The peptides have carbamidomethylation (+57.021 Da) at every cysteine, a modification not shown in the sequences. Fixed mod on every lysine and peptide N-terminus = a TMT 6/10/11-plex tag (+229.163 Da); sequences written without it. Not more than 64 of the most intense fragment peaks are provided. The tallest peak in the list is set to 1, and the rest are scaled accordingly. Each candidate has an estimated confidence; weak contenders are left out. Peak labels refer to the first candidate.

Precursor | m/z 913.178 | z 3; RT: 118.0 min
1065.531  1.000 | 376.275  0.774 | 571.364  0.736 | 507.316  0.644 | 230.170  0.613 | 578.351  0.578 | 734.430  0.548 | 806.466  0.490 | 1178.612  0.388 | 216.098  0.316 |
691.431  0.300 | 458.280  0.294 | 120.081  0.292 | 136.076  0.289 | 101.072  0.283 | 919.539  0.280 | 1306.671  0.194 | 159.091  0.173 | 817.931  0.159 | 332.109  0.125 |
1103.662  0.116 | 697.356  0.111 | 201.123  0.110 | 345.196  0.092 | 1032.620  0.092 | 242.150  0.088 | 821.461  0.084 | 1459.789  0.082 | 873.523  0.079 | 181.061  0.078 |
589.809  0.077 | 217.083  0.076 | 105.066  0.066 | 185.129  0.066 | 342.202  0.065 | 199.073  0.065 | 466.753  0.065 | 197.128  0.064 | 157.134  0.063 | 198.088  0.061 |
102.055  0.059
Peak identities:
376.275: y(1) +K
507.316: y(2) +M
578.351: y(3) +A
691.431: y(4) +I
806.466: y(5) +D
919.539: y(6) +L
1032.620: y(7) +I
1103.662: y(8) +A
345.196: b(1) +D
458.280: b(2) +I
571.364: b(3) +I
734.430: b(4) +Y
821.461: b(5) +S
1065.531: b(7) +ED
1178.612: b(8) +L
1306.671: b(9) +Q
157.134: internal LA-CO
185.129: internal LA
198.088: internal QS-H2O
199.073: internal SE-H2O
216.098: internal QS
217.083: internal SE
242.150: internal LQ
332.109: internal SED
342.202: internal ILD
101.072: imm. Q
102.055: imm. E
136.076: imm. Y
230.170: tag ion
Top candidate: DIIYSEDLQSQLAILDIAMK
Probability correct: 0.99
Mods: only the fixed ones
Formula: C117[13C]8H207N25[15N]2O38S
Calculated mass: 2736.5025 Da
Share of listed intensity explained: 87%
Cleavages seen: 16 of 19
From protein: Vitamin K-dependent protein S (PROS1, A0ABI7XN73)
Residues: 634-653
Observed mass: 2736.512 Da

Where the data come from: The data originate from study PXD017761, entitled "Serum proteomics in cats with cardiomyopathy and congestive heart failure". The origin of the sample is Felis catus. The sample: material: serum. Protein digestion was performed with trypsin. The peptides were measured on Q Exactive.